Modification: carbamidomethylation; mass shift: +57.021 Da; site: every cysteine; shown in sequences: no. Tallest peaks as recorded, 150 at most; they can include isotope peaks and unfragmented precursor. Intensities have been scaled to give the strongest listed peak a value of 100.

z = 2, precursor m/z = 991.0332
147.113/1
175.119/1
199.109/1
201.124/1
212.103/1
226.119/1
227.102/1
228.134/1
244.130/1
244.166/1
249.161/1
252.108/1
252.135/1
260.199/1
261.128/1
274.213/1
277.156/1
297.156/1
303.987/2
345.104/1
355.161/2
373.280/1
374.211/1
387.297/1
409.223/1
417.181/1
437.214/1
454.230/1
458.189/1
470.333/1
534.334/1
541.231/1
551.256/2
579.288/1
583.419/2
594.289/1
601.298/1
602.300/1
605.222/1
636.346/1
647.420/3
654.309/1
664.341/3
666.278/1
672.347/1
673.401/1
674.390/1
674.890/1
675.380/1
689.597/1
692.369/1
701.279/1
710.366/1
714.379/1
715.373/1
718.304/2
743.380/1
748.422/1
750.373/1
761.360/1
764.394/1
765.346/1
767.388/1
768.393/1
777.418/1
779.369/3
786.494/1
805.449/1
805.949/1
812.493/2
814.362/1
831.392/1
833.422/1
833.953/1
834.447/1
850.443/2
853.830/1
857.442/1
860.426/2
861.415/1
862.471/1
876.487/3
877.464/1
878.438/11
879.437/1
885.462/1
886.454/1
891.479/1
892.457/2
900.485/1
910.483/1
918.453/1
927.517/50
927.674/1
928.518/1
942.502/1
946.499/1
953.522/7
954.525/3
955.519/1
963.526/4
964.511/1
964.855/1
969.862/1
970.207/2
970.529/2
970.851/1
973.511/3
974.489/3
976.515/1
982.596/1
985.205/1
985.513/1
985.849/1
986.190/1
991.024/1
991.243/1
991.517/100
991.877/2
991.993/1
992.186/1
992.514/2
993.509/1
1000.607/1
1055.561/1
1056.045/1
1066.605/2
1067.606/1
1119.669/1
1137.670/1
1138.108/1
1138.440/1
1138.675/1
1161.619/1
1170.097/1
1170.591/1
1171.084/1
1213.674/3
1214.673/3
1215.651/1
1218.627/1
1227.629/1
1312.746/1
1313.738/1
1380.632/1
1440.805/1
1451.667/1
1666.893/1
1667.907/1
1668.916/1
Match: GVSAPEQVFLPIANWQPK
Reliability: 0.90
Modified residues: none
Precursor mass error: +2.5 ppm
Share of listed intensity explained: 11%
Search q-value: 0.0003
Protein: Integrin alpha V (itgav, Q3LTM3)
Residues the ladder does not order: G1-S3, P5-E6, P11-I12, N14-Q16
Fragment matches:
- 147.113: y1
- 244.166: y2
- 672.347: y5
- 743.380: y6
- 953.522: y8
- 1066.605: y9
- 1213.674: y10
- 1312.746: y11
- 1440.805: y12
- 1666.893: y14
- 833.953: y14²⁺
- 244.130: b3
- 226.119: b3-H2O
- 297.156: b4-H2O
- 750.373: b8-H2O
- 834.447: y14²⁺+i
- 954.525: y8+i
- 1067.606: y9+i
- 1214.673: y10+i
- 1313.738: y11+i
- 1667.907: y14+i
- 1668.916: y14+2i

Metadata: organism=Danio rerio. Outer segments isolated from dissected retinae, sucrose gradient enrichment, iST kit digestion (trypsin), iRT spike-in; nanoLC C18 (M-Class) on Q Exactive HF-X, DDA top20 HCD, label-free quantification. Sample conditions: material: photoreceptor outer segments (retina); genotype: bbs1 knockout; time: adult, 5 months; extract: sucrose gradient enriched outer segments. Proteins were proteolysed with trypsin. Fragmented using HCD.